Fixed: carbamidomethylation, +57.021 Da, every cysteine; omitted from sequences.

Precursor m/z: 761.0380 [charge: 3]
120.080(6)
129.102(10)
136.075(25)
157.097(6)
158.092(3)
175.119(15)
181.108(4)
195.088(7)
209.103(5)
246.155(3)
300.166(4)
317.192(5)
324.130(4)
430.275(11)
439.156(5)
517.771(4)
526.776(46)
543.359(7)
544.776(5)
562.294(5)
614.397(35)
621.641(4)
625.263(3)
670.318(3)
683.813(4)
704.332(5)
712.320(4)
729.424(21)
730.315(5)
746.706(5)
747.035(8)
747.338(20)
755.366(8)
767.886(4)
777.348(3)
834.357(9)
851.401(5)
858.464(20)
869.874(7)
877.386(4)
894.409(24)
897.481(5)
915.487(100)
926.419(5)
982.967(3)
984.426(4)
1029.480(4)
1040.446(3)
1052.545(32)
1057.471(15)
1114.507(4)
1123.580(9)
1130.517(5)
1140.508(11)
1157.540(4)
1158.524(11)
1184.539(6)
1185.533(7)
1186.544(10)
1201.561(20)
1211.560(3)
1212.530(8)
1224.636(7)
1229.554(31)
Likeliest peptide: [Carbamyl]-LFDRGDFYTAHGEDALLAAR, probability 99%
Modifications: carbamylation on the N-terminus | Formula: C101H149N29O32 | Error: -0.1 ppm | Share of listed intensity explained: 88% | Backbone bonds with an ion: 16 of 19 | Measured neutral mass: 2280.092 Da
Identified fragments:
120.080(6) <immonium F>
129.102(10) <a(1)>
136.075(25) <immonium Y>
157.097(6) <b(1)>
158.092(3) <y(1)-NH3>
175.119(15) <y(1)>
181.108(4) <AH-CO internal>
195.088(7) <HG internal>
209.103(5) <AH internal>
246.155(3) <y(2)>
300.166(4) <y(3)-NH3>
317.192(5) <y(3)>
324.130(4) <HGE internal>
430.275(11) <y(4)>
439.156(5) <HGED internal>
517.771(4) <y(10)-H2O 2+>
526.776(46) <y(10) 2+>
543.359(7) <y(5)>
544.776(5) <unknown>
562.294(5) <y(11) 2+>
614.397(35) <y(6)>
621.641(4) <y(17) 3+>
625.263(3) <unknown>
670.318(3) <unknown>
683.813(4) <b(11) 2+>
704.332(5) <unknown>
712.320(4) <b(12) 2+>
729.424(21) <y(7)>
730.315(5) <b(6)-NH3>
746.706(5) <unknown>
747.035(8) <unknown>
747.338(20) <b(6)>
755.366(8) <prec-NH3 3+>
767.886(4) <y(14) 2+>
777.348(3) <unknown>
834.357(9) <b(14) 2+>
851.401(5) <unknown>
858.464(20) <y(8)>
869.874(7) <b(15) 2+>
877.386(4) <b(7)-NH3>
894.409(24) <b(7)>
897.481(5) <y(9)-H2O>
915.487(100) <y(9)>
926.419(5) <b(16) 2+>
982.967(3) <unknown>
984.426(4) <unknown>
1029.480(4) <a(8)>
1040.446(3) <b(8)-NH3>
1052.545(32) <y(10)>
1057.471(15) <b(8)>
1114.507(4) <unknown>
1123.580(9) <y(11)>
1130.517(5) <a(9)>
1140.508(11) <b(9)-H2O>
1157.540(4) <unknown>
1158.524(11) <b(9)>
1184.539(6) <unknown>
1185.533(7) <unknown>
1186.544(10) <unknown>
1201.561(20) <a(10)>
1211.560(3) <unknown>
1212.530(8) <b(10)-NH3>
1224.636(7) <y(12)>
1229.554(31) <b(10)>

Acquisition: The sample comes from Homo sapiens. Recorded for this sample: clinical group: histologically normal; time: fetal; material: ovary; extract: basic reversed-phase peptide fractionation; method: basic reversed-phase fractionation, LTQ Orbitrap Elite; fraction: 19. The sample was digested using trypsin. The technique used to fragment the peptides was HCD.